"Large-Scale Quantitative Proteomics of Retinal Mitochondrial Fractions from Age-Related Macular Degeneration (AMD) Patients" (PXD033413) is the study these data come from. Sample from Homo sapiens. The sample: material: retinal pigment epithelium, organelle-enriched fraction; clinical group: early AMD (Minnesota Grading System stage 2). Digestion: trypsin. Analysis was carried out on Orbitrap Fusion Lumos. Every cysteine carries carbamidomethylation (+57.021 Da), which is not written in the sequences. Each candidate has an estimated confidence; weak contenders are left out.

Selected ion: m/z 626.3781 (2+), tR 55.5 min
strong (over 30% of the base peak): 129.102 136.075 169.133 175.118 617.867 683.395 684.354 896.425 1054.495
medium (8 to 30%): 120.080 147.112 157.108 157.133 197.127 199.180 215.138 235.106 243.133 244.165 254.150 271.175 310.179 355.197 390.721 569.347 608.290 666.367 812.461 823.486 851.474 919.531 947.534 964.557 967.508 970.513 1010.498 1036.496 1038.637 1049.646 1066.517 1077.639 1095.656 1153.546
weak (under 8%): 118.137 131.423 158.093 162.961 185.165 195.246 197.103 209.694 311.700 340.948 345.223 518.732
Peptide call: RGLIENPALLR (confident)
Elemental formula: C55H98N18O15 | Calculated monoisotopic mass: 1250.7459 Da | Protein: NADH dehydrogenase [ubiquinone] 1 beta subcomplex subunit 4 (NDUFB4, O95168) | Residues whose order the peaks leave open: none
Peak assignments: 157.108 y1-H2O | 158.093 y1-NH3 | 175.118 y1 | 197.103 b2-NH3 | 271.175 y2-NH3 | 390.721 b7++ | 569.347 b5 | 617.867 p-NH3++ | 666.367 b6-NH3 | 683.395 b6 | 812.461 y7 | 851.474 b8 | 947.534 b9-NH3 | 964.557 b9 | 1038.637 y9 | 1049.646 a10 | 1077.639 b10 | 1095.656 y10